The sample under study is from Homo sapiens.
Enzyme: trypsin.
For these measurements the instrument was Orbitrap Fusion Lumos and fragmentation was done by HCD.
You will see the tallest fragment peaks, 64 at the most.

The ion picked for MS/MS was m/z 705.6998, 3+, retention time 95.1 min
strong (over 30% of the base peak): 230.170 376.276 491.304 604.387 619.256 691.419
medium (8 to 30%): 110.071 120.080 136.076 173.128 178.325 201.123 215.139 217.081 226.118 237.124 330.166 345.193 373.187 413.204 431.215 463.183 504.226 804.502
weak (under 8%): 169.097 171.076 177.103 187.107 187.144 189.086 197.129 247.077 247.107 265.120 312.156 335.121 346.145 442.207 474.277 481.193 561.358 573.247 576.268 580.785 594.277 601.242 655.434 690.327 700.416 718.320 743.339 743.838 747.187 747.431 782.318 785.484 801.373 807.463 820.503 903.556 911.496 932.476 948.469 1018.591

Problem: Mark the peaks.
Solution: 376.28 y1 +K(+229.16), 491.30 y2 +D, 604.39 y3 +I, 691.42 y4 +S, 804.50 y5 +I, 1018.59 y7 +DV, 217.08 b2 +TD, 330.17 b3 +I, 431.22 b4 +T, 594.28 b5 +Y, 474.28 y2-NH3, 312.16 b3-H2O, 413.20 b4-H2O, 576.27 b5-H2O, 801.37 b8-H2O, 189.09 a2, 169.10 internal PA, 173.13 internal IS-CO, 187.14 internal IT-CO, 197.13 internal IT-H2O, 201.12 internal IS, 215.14 internal IT, 226.12 internal PAG, 237.12 internal TY-CO, 247.08 internal MD, 247.11 internal TY-H2O, 265.12 internal TY, 346.15 internal MDV, 373.19 internal PAGF, 504.23 internal PAGFM, 619.26 internal PAGFMD, 120.08 immonium F, 136.08 immonium Y, 230.17 cleaved tag

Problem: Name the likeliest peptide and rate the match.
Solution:
- TDITYPAGFMDVISIDK(+229.16) (high, 99%)

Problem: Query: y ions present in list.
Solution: y1, y2, y3, y4, y5 and y7.

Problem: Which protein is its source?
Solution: Small ribosomal subunit protein eS4, X isoform (RPS4X, P62701), residues 78 to 94.

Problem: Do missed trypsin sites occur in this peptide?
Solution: There are none.